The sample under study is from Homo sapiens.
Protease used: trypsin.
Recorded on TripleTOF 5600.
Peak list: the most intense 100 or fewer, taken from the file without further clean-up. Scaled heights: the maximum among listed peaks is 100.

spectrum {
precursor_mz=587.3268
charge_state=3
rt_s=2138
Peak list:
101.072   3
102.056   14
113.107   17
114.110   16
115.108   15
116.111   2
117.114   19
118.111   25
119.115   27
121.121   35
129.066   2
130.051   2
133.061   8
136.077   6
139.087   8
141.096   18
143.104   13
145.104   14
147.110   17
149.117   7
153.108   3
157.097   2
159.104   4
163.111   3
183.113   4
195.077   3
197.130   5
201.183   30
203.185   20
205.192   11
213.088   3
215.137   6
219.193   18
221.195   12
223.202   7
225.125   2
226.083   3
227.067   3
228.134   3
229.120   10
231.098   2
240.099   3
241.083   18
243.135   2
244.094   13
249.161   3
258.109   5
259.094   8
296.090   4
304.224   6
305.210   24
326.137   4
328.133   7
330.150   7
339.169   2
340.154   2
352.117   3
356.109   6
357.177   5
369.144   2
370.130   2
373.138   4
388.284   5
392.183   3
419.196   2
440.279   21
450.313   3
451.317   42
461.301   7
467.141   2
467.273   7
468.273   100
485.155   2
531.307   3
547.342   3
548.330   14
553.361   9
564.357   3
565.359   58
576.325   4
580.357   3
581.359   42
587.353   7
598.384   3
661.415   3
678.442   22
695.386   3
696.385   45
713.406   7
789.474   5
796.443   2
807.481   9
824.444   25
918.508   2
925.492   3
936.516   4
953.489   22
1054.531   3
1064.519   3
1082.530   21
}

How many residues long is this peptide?
Peptide length = 9 residues.

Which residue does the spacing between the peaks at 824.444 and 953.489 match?
The gap equals 129.045 and corresponds to glutamate (E), which has a residue mass of 129.043.

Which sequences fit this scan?
(itraq8)-YIDQEELNK(itraq8)
Probability correct: 99%

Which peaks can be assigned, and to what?
102.06 = imm E, 113.11 = tag reporter, 114.11 = tag reporter, 115.11 = tag reporter, 116.11 = tag reporter, 117.11 = tag reporter, 118.11 = tag reporter, 119.12 = tag reporter, 121.12 = tag reporter, 136.08 = imm Y, 215.14 = internal EL-CO, 225.13 = internal EL-H2O, 228.13 = internal LN, 229.12 = internal ID, 240.10 = internal QE-H2O, 243.14 = internal EL, 244.09 = internal DQ, 258.11 = internal QE, 305.21 = tag ion, 357.18 = internal IDQ, 440.28 = a1, 451.32 = y1, 468.27 = b1, 548.33 = y2-NH3, 553.36 = a2, 565.36 = y2, 581.36 = b2, 661.42 = y3-NH3, 678.44 = y3, 696.39 = b3, 789.47 = y4-H2O, 796.44 = a4, 807.48 = y4, 824.44 = b4, 918.51 = y5-H2O, 925.49 = a5, 953.49 = b5, 1054.53 = a6, 1064.52 = b6-H2O, 1082.53 = b6

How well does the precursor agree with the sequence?
Using the theoretical m/z of 587.3277, one obtains an error of -1.6 ppm.

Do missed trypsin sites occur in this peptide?
None present.